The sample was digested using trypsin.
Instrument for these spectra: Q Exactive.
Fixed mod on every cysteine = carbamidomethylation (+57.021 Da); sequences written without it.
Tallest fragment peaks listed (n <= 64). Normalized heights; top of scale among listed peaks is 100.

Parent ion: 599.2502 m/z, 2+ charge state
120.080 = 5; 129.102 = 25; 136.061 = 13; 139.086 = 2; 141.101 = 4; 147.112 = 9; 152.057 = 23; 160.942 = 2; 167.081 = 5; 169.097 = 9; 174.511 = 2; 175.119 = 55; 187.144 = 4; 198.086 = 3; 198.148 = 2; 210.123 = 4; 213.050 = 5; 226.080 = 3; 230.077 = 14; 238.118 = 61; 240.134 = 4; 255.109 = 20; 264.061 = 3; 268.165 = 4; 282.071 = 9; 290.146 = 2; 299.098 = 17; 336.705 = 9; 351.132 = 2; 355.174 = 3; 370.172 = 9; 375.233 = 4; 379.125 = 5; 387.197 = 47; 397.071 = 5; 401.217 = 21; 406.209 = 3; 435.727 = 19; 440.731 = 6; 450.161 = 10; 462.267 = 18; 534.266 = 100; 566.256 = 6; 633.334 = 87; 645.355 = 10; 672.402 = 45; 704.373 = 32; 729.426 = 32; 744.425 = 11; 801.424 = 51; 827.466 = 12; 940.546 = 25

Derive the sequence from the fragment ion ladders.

At charge 2+, a precursor m/z of 599.2502 gives a neutral mass of 1196.486 Da.

The y series is read from the C-terminus and starts from water plus a proton (19.018):
y1 175.119: +156.101 = R
y2 290.146: +115.027 = D
y3 387.197: +97.051 = P
y4 534.266: +147.069 = F
y5 633.334: +99.068 = V
y6 704.373: +71.039 = A
y7 801.424: +97.051 = P
From the last y ion to the whole peptide (MH+): 396.07 = an unresolved gap

Start at 1.007 (a proton) and follow the b series from the N-terminus:
b2 230.077: +229.070 = a gap, perhaps D + N
b3 397.071: +166.994 = S(+79.97)

That gives [229.070 Da]S(ph)PAVFPDR; these steps do not settle the rest.

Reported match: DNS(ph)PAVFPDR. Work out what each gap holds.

Gap 229.070 -> DN (229.070)
The whole peptide comes to 1196.486 Da, against 1196.486 measured.

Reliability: almost certain, 99%
Marked peaks:
120.080  imm F
141.101  int. PA-CO
169.097  int. PA
175.119  y1
213.050  b2-NH3
230.077  b2
268.165  int. PAV
290.146  y2
299.098  b3-H3PO4
370.172  y3-NH3
387.197  y3
397.071  b3
401.217  y7^2+
435.727  y8-H3PO4^2+
534.266  y4
566.256  b6-H3PO4
633.334  y5
704.373  y6
801.424  y7